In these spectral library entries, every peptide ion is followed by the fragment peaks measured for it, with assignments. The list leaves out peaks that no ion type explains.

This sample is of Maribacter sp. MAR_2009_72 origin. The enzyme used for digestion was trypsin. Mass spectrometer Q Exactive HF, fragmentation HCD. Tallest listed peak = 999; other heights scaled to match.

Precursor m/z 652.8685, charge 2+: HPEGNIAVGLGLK
110.07	689	H immonium
129.10	999	y1-18
130.09	141	y1-17
147.11	398	y1
228.13	157	internal AVG
235.12	379	b2
260.20	198	y2
317.22	121	y3
346.15	141	b3-18
487.32	164	y5
584.34	193	y12^2+
643.86	632	precursor-18^2+
941.57	193	y10
1070.61	136	y11
1167.67	148	y12
Est. probability: 0.99

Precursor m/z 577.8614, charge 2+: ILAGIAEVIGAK
84.08	54	K-17 immonium
86.10	999	L/I immonium
129.10	52	y1-18
147.11	34	y1
199.18	467	a2
201.12	27	y2-17
227.18	233	b2
242.15	55	internal LAG
275.17	51	y3
298.21	26	b3
327.24	30	a4
355.24	43	b4
388.26	69	y4
487.33	43	y5
616.37	36	y6
687.41	154	y7
800.49	31	y8
857.51	125	y9
928.55	323	y10
1041.64	28	y11
Est. probability: 0.99

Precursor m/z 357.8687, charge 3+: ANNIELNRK
84.08	69	K-17 immonium
86.10	999	L/I immonium
87.06	63	N immonium
129.10	61	y1-18
147.11	61	y1
169.06	107	b2-17
186.09	160	b2
200.14	220	internal NI-28
228.13	42	internal NI
229.09	85	internal NN
265.67	59	y4^2+
321.19	99	y5-18^2+
330.19	57	y5^2+
386.74	71	y6^2+
395.20	56	b4-18
417.26	104	y3
435.24	44	y7-17^2+
443.76	72	y7^2+
492.27	73	y8-17^2+
500.78	74	y8^2+
530.34	195	y4
641.37	74	y5-18
642.36	44	y5-17
659.38	281	y5
772.46	67	y6
Est. probability: 0.99

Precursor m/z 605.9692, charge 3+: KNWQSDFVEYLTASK
129.10	459	y1-18
130.09	296	y1-17
136.08	999	Y immonium
147.11	462	y1
234.14	305	y2
406.23	578	y4
519.31	368	y5
682.38	496	y6
759.34	380	b6
811.42	797	y7
906.41	455	b7
Est. probability: 0.99

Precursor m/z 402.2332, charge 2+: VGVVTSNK
72.08	999	V immonium
84.08	512	K-17 immonium
129.10	631	a2
130.09	89	y1-17
147.11	234	y1
157.10	110	b2
256.17	124	b3
261.15	80	y2
288.15	204	internal VTS
348.19	65	y3
449.23	146	y4
548.30	131	y5
Est. probability: 0.99

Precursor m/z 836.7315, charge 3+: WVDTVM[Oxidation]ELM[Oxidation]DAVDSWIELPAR
175.12	156	y1
243.13	52	internal EL
258.16	232	a2
263.07	157	internal M[Oxidation]D
274.12	56	internal SW
277.09	57	internal M[Oxidation]E
286.16	126	b2
326.18	143	y3-17
334.11	69	internal M[Oxidation]DA
343.21	638	y3
376.15	74	internal VM[Oxidation]E
390.17	52	internal M[Oxidation]EL
401.18	59	b3
456.29	571	y4
484.22	64	b4-18
502.23	90	b4
567.33	59	y5-18
583.29	81	b5-18
585.34	883	y5
601.30	99	b5
698.42	999	y6
748.33	100	b6
859.36	52	b7-18
877.38	110	b7
884.50	295	y7
971.53	352	y8
990.46	120	b8
1068.55	67	y9-18
1086.56	737	y9
1137.49	84	b9
1185.63	243	y10
1252.52	99	b10
1323.56	106	b11
1371.69	79	y12
Est. probability: 0.99